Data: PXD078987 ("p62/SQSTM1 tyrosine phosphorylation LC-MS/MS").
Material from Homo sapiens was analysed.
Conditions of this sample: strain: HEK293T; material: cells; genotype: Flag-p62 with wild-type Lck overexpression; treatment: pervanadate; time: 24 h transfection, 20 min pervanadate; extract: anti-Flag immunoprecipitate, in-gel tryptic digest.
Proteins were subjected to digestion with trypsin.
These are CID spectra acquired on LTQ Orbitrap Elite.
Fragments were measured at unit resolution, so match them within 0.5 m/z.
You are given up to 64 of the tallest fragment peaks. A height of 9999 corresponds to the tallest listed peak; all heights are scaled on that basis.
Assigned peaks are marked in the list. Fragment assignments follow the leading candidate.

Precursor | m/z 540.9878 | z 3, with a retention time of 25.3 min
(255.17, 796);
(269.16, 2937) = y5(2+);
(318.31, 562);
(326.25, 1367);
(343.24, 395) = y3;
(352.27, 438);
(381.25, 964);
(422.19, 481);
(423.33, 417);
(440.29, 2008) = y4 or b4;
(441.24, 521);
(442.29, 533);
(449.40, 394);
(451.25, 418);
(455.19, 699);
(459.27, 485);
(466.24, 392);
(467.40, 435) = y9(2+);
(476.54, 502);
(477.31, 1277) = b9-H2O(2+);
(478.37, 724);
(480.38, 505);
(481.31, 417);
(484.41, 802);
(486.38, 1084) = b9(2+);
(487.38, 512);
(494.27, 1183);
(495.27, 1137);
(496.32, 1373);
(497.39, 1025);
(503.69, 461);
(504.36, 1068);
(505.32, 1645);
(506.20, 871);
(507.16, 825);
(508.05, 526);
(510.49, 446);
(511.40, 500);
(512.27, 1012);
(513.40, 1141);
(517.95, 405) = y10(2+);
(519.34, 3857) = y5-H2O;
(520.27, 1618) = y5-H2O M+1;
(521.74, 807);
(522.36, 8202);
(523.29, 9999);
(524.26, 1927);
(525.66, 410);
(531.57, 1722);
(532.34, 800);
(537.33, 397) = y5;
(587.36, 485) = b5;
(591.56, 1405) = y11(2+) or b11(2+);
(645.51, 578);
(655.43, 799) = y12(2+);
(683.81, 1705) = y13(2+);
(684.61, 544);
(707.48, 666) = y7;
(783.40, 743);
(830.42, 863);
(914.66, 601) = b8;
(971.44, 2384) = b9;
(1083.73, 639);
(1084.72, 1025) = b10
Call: [Formyl]-LLGQFTLIGIPPAPR
Certainty: 85%
Also possible: -
Mods: formylation on the N-terminus | Mass error: +1.0 ppm | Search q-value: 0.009 | Measured neutral mass: 1619.942 Da | Order not shown by the fragments: L1-L2, Q4-F5, A13-R15